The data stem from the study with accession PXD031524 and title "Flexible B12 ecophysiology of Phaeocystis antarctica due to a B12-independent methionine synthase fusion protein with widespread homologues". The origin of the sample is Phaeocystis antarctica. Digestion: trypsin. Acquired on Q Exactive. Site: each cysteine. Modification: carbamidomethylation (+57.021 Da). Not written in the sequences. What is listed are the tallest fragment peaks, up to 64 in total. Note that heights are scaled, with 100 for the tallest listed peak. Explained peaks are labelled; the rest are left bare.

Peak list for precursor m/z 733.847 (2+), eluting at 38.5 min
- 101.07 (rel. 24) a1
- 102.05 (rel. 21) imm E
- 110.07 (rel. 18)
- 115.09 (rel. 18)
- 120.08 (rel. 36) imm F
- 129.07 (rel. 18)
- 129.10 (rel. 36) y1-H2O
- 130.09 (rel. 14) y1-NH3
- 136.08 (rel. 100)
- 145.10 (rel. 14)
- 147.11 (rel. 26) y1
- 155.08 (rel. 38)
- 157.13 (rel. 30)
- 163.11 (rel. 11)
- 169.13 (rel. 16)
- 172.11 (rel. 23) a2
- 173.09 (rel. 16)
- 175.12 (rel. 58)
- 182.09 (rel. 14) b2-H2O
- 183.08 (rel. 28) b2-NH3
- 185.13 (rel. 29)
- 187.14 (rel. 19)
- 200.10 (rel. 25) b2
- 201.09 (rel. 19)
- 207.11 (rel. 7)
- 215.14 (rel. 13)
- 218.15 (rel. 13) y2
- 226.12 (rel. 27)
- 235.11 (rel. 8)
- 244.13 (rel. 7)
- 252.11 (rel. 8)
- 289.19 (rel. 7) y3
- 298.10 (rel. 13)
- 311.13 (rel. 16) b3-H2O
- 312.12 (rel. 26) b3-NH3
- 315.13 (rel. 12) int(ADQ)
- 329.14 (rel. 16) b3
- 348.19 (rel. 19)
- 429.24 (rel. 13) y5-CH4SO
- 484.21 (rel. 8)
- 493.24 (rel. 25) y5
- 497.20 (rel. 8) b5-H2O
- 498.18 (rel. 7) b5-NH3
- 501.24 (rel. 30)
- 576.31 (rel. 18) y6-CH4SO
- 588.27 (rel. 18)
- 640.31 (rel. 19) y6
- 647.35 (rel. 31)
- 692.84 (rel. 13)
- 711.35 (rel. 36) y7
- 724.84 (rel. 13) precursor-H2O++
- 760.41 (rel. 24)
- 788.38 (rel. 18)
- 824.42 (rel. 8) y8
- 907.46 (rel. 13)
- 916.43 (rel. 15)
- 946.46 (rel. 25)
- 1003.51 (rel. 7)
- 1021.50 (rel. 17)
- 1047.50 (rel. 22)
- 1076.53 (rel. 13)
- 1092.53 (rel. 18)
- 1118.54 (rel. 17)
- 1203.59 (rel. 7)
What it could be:
  QAEADQIAFGM[+15.9949]AAK	near certain, 99%
Monoisotopic mass: 1465.6871 Da
Cleavages seen: 9 of 13
Precursor neutral mass: 1465.679 Da